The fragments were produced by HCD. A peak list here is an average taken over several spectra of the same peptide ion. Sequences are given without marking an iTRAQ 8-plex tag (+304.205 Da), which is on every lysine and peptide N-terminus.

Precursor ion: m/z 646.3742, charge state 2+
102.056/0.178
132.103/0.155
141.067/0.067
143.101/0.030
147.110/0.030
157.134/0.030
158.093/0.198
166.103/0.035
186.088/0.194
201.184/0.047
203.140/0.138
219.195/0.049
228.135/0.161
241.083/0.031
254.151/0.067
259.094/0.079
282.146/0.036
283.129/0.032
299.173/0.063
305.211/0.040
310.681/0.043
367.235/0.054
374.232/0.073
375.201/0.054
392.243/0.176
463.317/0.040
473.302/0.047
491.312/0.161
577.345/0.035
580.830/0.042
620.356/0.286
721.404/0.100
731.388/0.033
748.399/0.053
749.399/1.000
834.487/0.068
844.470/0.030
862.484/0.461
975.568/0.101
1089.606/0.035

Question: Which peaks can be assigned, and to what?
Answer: 132.103 [y1], 203.140 [y2], 392.243 [b1], 491.312 [b2], 620.356 [b3], 749.399 [b4], 862.484 [b5], 975.568 [b6], 1089.606 [b7], 299.173 [y3-H2O], 473.302 [b2-H2O], 731.388 [b4-H2O], 844.470 [b5-H2O], 463.317 [a2], 721.404 [a4], 834.487 [a5], 158.093 [internal NA-CO], 186.088 [internal NA], 228.135 [internal LN], 241.083 [internal EE-H2O], 259.094 [internal EE], 102.056 [immonium E], 305.211 [intact tag]

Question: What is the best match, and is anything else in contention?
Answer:
- SVEEILNAL: 99%

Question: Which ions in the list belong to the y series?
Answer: y1 and y2.

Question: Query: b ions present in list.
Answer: b1, b2, b3, b4, b5, b6 and b7.

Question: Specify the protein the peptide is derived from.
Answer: Isochorismatase family protein YecD (yecD, P0ADI7), residues 180 to 188.